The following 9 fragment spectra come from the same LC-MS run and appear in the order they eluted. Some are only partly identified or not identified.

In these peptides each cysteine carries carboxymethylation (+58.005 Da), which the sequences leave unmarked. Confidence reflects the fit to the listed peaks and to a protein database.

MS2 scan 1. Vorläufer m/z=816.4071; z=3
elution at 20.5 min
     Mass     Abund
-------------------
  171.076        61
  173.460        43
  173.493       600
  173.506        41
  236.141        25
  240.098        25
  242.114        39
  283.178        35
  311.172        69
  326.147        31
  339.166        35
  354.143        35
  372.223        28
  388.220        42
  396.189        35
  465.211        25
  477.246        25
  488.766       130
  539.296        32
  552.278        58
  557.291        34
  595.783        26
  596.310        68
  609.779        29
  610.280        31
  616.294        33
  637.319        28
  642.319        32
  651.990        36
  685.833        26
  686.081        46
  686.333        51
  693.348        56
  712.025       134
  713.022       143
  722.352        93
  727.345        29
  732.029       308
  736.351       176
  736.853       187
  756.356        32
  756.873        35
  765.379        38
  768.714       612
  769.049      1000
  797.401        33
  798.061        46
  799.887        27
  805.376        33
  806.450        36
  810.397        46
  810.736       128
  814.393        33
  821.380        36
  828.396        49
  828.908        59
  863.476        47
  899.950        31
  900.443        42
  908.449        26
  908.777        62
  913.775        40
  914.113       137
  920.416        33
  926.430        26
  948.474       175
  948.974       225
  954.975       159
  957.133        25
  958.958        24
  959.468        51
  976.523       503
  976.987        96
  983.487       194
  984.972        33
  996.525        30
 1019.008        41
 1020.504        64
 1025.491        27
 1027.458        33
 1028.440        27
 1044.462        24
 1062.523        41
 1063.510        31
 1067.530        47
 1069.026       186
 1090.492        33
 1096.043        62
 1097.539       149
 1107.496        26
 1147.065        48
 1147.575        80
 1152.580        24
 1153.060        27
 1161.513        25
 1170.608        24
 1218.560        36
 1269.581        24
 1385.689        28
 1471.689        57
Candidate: GPVGPSGPP(ox)GKDGASGHP(ox)GPIGPP(ox)GPR - fair, 65% / anything else - speculative, 35%
Fragment ions:
ion	m/z
y(5)	539.296
y(6)	596.310
y(8)	806.450
y(9)	863.476
y(10)	976.523
y(10)^2	488.766
y(11)^2	557.291
y(12)	1170.608
y(15)	1385.689
y(15)^2	693.348
y(19)^2	899.950
y(20)^2	948.474
y(21)^2	976.987
y(22)^2	1020.504
y(23)^2	1069.026
y(24)^2	1097.539
y(24)^3	732.029
y(25)^2	1147.065
y(26)^3	797.401
b(4)	311.172
b(7)	552.278
b(12)	1062.523
b(14)^2	595.783
b(17)	1471.689
b(17)^2	736.351
b(19)^2	821.380
b(22)^2	954.975
b(3)-H2O	236.141
b(6)-H2O	477.246
b(17)-H2O^2	727.345
a(4)	283.178
precursor-H2O^3	810.397
precursor-NH3^3	810.736
int. GPS	242.114
int. PSGP	339.166
b(17)^2 iso1	736.853
y(20)^2 iso1	948.974
y(25)^2 iso1	1147.575

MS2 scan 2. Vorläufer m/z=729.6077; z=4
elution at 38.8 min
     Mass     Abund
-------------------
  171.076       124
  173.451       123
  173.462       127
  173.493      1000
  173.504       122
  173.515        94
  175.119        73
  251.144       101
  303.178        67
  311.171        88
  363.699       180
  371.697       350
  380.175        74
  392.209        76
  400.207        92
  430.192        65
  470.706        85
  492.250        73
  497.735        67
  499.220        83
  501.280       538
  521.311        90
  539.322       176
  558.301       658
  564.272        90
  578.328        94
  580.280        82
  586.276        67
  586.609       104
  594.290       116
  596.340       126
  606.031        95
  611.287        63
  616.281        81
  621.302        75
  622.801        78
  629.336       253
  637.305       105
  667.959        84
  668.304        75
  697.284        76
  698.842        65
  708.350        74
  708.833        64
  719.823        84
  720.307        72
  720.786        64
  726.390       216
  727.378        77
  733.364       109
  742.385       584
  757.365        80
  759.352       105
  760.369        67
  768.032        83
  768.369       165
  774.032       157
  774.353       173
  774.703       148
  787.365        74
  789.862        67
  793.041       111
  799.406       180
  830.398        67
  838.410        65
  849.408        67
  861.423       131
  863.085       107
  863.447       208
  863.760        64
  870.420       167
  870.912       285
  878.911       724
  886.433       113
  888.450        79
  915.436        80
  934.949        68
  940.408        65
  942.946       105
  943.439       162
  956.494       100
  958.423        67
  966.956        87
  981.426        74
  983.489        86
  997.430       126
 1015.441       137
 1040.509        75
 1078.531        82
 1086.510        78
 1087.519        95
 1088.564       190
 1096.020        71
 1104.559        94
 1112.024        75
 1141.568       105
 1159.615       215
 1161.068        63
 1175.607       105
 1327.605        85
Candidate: GLTGPIGPP(ox)GP(ox)AGAP(ox)GDKGETGPSGP(ox)AGPTGAR - tentative, 40% / GLTGPIGP(ox)P(ox)GPAGAP(ox)GDKGETGPSGP(ox)AGPTGAR - speculative, 20% / anything else - tentative, 40%
The peaks do not settle the modification site.
Fragment ions, taking the likeliest candidate:
ion	m/z
y(1)	175.119
y(3)	303.178
y(5)	501.280
y(5)^2	251.144
y(6)	558.301
y(7)	629.336
y(8)	742.385
y(8)^2	371.697
y(9)	799.406
y(9)^2	400.207
y(10)	886.433
y(11)	983.489
y(11)^2	492.250
y(12)	1040.509
y(13)	1141.568
y(15)	1327.605
y(19)^2	870.912
y(21)^2	934.949
y(25)^2	1112.024
y(26)^3	774.032
y(27)^3	793.041
y(29)^3	863.085
b(6)	539.322
b(7)	596.340
b(13)	1104.559
b(14)	1175.607
b(22)^2	966.956
b(25)^2	1087.519
b(4)-H2O	311.171
b(6)-H2O	521.311
b(7)-H2O	578.328
b(25)-H2O^2	1078.531
int. P(ox)G	171.076
int. DKGE	430.192

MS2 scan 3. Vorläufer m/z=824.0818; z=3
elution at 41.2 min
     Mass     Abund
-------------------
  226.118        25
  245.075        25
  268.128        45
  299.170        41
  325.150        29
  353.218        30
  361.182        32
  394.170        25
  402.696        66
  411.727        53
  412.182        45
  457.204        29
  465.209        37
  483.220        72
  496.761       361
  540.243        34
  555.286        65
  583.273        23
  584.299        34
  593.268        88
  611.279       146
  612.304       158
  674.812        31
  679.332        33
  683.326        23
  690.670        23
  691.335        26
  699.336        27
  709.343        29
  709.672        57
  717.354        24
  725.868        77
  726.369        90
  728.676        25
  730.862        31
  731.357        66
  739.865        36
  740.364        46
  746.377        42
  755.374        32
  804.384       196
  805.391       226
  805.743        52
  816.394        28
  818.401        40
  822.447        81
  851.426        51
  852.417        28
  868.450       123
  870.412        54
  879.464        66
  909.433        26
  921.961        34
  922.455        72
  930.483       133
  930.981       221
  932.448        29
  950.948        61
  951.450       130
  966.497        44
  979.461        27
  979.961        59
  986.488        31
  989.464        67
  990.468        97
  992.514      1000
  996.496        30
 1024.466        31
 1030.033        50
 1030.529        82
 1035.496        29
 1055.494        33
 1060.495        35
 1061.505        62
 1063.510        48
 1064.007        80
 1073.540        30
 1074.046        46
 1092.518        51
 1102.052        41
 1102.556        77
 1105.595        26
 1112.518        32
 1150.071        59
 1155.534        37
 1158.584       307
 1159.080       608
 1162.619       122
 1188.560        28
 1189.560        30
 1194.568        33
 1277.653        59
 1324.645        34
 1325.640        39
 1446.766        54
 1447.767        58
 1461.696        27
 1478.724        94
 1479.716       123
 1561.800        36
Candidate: GPP(ox)GSAGAP(ox)GKDGLNGLP(ox)GPIGPP(ox)GP(ox)R - speculative, 35% / GPP(ox)GSAGAP(ox)GKDGLNGLP(ox)GPIGP(ox)P(ox)GPR - speculative, 35% / anything else - speculative, 30%
The peaks do not settle the modification site.
Fragment ions, taking the likeliest candidate:
ion	m/z
y(5)	555.286
y(6)	612.304
y(8)	822.447
y(8)^2	411.727
y(9)	879.464
y(10)	992.514
y(10)^2	496.761
y(11)	1105.595
y(12)	1162.619
y(15)	1446.766
y(16)	1561.800
y(19)^2	930.483
y(22)^2	1030.033
y(23)^2	1073.540
y(24)^2	1102.052
y(25)^2	1158.584
b(3)	268.128
b(4)	325.150
b(5)	412.182
b(6)	483.220
b(7)	540.243
b(8)	611.279
b(11)	909.433
b(12)	1024.466
b(14)	1194.568
b(16)^2	683.326
b(17)	1478.724
b(17)^2	739.865
b(24)^2	1063.510
y(19)-NH3^2	921.961
y(25)-NH3^2	1150.071
b(5)-H2O	394.170
b(6)-H2O	465.209
b(8)-H2O	593.268
b(16)-NH3^2	674.812
b(17)-NH3	1461.696
b(17)-H2O^2	730.862
b(17)-NH3^2	731.357
b(19)-NH3^2	816.394
precursor-NH3^3	818.401
int. P(ox)GK	299.170
int. P(ox)GSAGA	457.204
int. P(ox)GKDGL	584.299
b(17)^2 iso1	740.364
y(19)-NH3^2 iso1	922.455
y(19)^2 iso1	930.981
y(22)^2 iso1	1030.529
b(24)^2 iso1	1064.007
y(23)^2 iso1	1074.046
y(24)^2 iso1	1102.556
y(25)^2 iso1	1159.080
y(15) iso1	1447.767
b(17) iso1	1479.716

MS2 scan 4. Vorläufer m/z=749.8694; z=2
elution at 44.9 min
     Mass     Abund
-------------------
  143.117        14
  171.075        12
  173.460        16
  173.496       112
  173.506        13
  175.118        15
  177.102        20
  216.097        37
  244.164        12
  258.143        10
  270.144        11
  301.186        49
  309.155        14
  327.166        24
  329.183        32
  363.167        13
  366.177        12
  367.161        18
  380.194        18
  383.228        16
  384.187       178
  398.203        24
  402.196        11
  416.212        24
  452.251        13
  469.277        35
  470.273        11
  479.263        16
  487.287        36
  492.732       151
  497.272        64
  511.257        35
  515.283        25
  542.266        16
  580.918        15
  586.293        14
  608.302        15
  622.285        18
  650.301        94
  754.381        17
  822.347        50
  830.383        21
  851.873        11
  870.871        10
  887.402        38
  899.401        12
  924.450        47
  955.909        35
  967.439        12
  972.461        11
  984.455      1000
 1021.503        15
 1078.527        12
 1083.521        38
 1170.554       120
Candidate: SAGISVPGPM(ox)GP(ox)SGPR - speculative, 25% / SAGISVPGPM(ox)GPSGP(ox)R - speculative, 25% / SAGISVPGP(ox)MGP(ox)SGPR - speculative, 10% / SAGISVPGP(ox)MGPSGP(ox)R - speculative, 10% / anything else - speculative, 30%
The peaks do not settle the modification site.
Fragment ions, taking the likeliest candidate:
ion	m/z
y(1)	175.118
y(6)	586.293
y(8)	830.383
y(9)	887.402
y(10)	984.455
y(10)^2	492.732
y(11)^2	542.266
b(3)	216.097
b(4)	329.183
b(5)	416.212
b(6)	515.283
b(12)	1083.521
b(13)	1170.554
y(5)-H2O	511.257
y(10)-NH3	967.439
b(5)-H2O	398.203
b(6)-H2O	497.272
a(4)	301.186
a(6)	487.287
int. GP(ox)	171.075
int. GIS	258.143

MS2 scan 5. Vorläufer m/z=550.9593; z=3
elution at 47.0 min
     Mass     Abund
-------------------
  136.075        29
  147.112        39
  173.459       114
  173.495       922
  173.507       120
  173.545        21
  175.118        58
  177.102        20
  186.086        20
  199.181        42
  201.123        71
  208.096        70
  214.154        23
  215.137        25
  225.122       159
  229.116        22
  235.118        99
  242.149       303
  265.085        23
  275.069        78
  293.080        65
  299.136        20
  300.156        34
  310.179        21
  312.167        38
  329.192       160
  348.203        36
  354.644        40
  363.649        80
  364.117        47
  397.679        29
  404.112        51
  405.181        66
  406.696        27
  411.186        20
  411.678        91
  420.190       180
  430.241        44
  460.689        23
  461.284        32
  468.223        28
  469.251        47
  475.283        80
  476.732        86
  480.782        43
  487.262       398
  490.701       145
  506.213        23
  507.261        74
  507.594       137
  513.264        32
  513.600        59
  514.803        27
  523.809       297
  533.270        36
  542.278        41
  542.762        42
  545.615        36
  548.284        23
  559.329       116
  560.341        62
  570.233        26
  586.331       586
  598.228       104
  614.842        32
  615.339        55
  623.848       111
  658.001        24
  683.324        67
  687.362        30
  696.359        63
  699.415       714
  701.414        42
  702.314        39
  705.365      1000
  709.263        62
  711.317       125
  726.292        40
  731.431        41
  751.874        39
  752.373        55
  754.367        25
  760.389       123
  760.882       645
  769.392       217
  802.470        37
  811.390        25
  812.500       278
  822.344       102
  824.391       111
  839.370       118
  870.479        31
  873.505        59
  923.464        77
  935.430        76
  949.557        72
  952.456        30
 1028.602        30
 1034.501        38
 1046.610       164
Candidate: LQM(diox)EAPHIIVGTPGR - good, 90%
Fragment ions:
ion	m/z
y(1)	175.118
y(3)	329.192
y(4)	430.241
y(5)	487.262
y(6)	586.331
y(7)	699.415
y(8)	812.500
y(9)	949.557
y(9)^2	475.283
y(10)	1046.610
y(10)^2	523.809
y(11)^2	559.329
y(12)^2	623.848
y(13)^2	705.365
y(14)^2	769.392
y(14)^3	513.264
b(2)	242.149
b(3)	405.181
b(6)	702.314
b(7)	839.370
b(7)^2	420.190
b(8)	952.456
b(8)^2	476.732
b(9)^2	533.270
y(3)-NH3	312.167
y(5)-H2O	469.251
y(10)-H2O	1028.602
y(10)-H2O^2	514.803
y(12)-H2O^2	614.842
y(12)-NH3^2	615.339
y(13)-H2O^2	696.359
y(14)-H2O^2	760.389
y(14)-NH3^2	760.882
b(2)-NH3	225.122
b(7)-NH3	822.344
b(7)-H2O^2	411.186
b(7)-NH3^2	411.678
b(8)-NH3	935.430
b(8)-NH3^2	468.223
a(2)	214.154
int. PH	235.118
int. M(diox)E-CO	265.085
int. M(diox)E-H2O	275.069
int. M(diox)E	293.080
int. PHI	348.203
int. M(diox)EA	364.117
int. PHII	461.284
y(14)^3 iso1	513.600

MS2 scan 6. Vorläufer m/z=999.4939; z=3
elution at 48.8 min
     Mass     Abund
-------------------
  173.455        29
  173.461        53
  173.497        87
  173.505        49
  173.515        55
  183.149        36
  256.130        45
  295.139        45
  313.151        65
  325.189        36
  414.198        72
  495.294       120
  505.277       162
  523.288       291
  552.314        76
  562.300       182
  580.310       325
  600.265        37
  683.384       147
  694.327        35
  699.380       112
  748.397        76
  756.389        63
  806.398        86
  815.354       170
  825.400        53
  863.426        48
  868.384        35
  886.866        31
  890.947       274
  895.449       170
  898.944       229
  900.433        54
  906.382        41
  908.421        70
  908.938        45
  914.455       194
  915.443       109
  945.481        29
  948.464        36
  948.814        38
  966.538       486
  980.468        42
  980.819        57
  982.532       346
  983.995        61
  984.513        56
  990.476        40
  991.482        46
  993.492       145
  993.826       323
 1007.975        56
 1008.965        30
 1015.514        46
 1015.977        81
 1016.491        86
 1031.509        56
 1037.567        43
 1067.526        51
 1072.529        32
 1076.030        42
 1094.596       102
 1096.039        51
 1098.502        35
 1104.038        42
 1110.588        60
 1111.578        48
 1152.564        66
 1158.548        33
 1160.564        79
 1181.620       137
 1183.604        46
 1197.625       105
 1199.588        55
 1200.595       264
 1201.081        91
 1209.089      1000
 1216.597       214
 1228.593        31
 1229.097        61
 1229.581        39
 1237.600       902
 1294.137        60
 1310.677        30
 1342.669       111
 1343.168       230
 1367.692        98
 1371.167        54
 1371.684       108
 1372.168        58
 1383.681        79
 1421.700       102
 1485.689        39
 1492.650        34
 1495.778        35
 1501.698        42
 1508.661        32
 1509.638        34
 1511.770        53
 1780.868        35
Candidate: GPTGPIGP(ox)P(ox)GPAGQP(ox)GDKGESGAP(ox)GLP(ox)GIAGPR - fair, 70% / anything else - speculative, 30%
Fragment ions:
ion	m/z
y(7)	683.384
y(10)	966.538
y(11)	1037.567
y(12)	1094.596
y(13)	1181.620
y(14)	1310.677
y(15)	1367.692
y(16)	1495.778
y(16)^2	748.397
y(19)	1780.868
y(19)^2	890.947
y(23)^2	1067.526
y(24)^2	1096.039
y(25)^2	1152.564
y(26)^2	1209.089
y(27)^2	1237.600
y(28)^2	1294.137
y(29)^2	1342.669
y(30)^2	1371.167
y(30)^3	914.455
y(31)^2	1421.700
b(3)	256.130
b(4)	313.151
b(6)	523.288
b(7)	580.310
b(9)	806.398
b(10)	863.426
b(12)	1031.509
b(14)	1216.597
b(17)	1501.698
b(20)^2	908.421
b(23)^2	1015.977
y(27)-H2O^2	1228.593
y(27)-NH3^2	1229.097
b(4)-H2O	295.139
b(6)-H2O	505.277
b(7)-H2O	562.300
a(6)	495.294
a(7)	552.314
precursor-H2O^3	993.492
precursor-NH3^3	993.826
int. GPIG	325.189
int. P(ox)GDK	414.198
int. P(ox)GDKGE	600.265
y(29)^2 iso1	1343.168

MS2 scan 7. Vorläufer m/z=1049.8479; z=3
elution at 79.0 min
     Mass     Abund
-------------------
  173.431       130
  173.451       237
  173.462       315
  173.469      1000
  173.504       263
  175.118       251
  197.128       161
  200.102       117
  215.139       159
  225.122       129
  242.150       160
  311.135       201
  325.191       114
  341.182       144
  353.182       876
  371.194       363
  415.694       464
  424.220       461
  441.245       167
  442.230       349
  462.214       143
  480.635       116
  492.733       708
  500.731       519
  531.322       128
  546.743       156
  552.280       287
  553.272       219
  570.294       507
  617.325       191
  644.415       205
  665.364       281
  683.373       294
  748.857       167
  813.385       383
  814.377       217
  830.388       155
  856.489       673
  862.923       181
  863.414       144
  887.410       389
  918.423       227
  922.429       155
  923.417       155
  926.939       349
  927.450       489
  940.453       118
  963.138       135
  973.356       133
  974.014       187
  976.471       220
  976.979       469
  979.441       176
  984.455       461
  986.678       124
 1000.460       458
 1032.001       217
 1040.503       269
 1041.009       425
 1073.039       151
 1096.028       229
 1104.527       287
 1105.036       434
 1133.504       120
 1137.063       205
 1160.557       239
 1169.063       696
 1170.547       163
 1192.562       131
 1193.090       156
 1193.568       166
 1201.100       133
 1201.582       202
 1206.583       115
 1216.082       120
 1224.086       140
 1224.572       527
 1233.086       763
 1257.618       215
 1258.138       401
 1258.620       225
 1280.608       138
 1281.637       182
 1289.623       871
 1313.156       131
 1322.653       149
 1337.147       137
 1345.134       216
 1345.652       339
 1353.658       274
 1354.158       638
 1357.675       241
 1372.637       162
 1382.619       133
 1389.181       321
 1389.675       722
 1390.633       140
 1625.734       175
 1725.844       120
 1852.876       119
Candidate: ELQAQLQEQQVQVEM(ox)DM(diox)SKPDLTAALR - good, 90%
Fragment ions:
ion	m/z
y(1)	175.118
y(5)	531.322
y(6)	644.415
y(8)	856.489
y(13)^2	748.857
y(14)	1625.734
y(14)^2	813.385
y(15)^2	862.923
y(16)	1852.876
y(16)^2	926.939
y(17)^2	976.471
y(18)^2	1040.503
y(19)^2	1104.527
y(20)^2	1169.063
y(21)^2	1233.086
y(22)^2	1289.623
y(23)^2	1353.658
y(24)^2	1389.181
b(3)	371.194
b(4)	442.230
b(5)	570.294
b(6)	683.373
y(16)-NH3^2	918.423
y(18)-NH3^2	1032.001
y(19)-NH3^2	1096.028
y(20)-CH4SO^2	1137.063
y(20)-NH3^2	1160.557
y(21)-H2O^2	1224.086
y(21)-NH3^2	1224.572
y(22)-H2O^2	1280.608
y(23)-NH3^2	1345.134
b(2)-H2O	225.122
b(3)-H2O	353.182
b(4)-H2O	424.220
b(5)-H2O	552.280
b(5)-NH3	553.272
b(6)-H2O	665.364
a(2)	215.139
int. QA	200.102
int. LQ	242.150
int. KPD	341.182
int. LQAQ	441.245
y(17)^2 iso1	976.979
y(18)^2 iso1	1041.009
y(19)^2 iso1	1105.036
y(23)^2 iso1	1354.158
y(24)^2 iso1	1389.675

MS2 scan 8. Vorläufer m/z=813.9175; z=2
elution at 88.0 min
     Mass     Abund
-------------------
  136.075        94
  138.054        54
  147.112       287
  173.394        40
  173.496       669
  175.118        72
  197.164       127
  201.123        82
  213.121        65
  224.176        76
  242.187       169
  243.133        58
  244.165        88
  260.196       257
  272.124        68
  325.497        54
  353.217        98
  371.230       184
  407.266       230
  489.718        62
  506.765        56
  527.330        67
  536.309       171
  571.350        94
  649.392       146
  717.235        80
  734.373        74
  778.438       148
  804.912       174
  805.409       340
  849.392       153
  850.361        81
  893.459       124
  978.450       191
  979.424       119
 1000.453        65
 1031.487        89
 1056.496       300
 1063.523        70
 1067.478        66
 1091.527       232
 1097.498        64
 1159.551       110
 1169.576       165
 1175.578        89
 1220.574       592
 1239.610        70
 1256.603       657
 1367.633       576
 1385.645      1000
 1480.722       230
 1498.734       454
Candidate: KIESLM(diox)DEIEFLK - good, 90%
Fragment ions:
ion	m/z
y(1)	147.112
y(2)	260.196
y(3)	407.266
y(4)	536.309
y(5)	649.392
y(6)	778.438
y(7)	893.459
y(8)	1056.496
y(9)	1169.576
y(10)	1256.603
y(11)	1385.645
y(12)	1498.734
b(2)	242.187
b(3)	371.230
b(5)	571.350
b(6)	734.373
b(7)	849.392
b(8)	978.450
b(8)^2	489.718
b(9)	1091.527
b(10)	1220.574
b(11)	1367.633
b(12)	1480.722
b(2)-H2O	224.176
b(3)-H2O	353.217
precursor-H2O^2	804.912
precursor-NH3^2	805.409
int. SL	201.123
int. IE	243.133

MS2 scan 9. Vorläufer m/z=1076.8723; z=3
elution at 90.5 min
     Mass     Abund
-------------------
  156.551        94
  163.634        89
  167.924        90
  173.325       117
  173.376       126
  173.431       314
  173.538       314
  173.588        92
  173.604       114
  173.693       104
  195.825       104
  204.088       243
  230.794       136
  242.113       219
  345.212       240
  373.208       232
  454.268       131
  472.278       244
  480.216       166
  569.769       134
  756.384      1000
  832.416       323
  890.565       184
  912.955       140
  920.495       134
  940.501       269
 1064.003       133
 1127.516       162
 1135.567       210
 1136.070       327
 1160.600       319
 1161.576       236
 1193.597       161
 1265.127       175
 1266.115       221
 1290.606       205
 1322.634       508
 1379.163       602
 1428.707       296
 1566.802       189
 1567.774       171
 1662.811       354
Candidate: TTGIVLDSGDGVTHNVPIYEGYALP(ox)HAIM(ox)R - speculative, 25% / TTGIVLDSGDGVTHNVPIYEGYALPH(ox)AIM(ox)R - speculative, 5% / anything else - fair, 70%
The peaks do not settle the modification site.
Fragment ions, taking the likeliest candidate:
ion	m/z
y(6)	756.384
y(8)	940.501
y(10)	1160.600
y(14)	1662.811
y(20)^2	1135.567
y(23)^2	1265.127
y(24)^2	1322.634
y(25)^2	1379.163
y(26)^2	1428.707
b(4)	373.208
b(5)	472.278
b(16)	1566.802
b(17)^2	832.416
b(3)-H2O	242.113
b(5)-H2O	454.268
b(22)-H2O^2	1136.070
a(4)	345.212

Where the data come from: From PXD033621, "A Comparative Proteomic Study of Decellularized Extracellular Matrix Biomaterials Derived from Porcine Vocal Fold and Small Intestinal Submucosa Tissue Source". The analysed material came from Sus scrofa. The study compares the proteomes of decellularized extracellular matrix (dECM) biomaterials from two porcine tissue sources. Native vocal fold tissue, vocal fold dECM, and a commercial small intestinal submucosa dECM were each analysed in six runs. The sample: material: small intestinal submucosa; treatment: decellularized (commercial). Proteolytic enzyme: trypsin. Acquisition instrument: Orbitrap Fusion.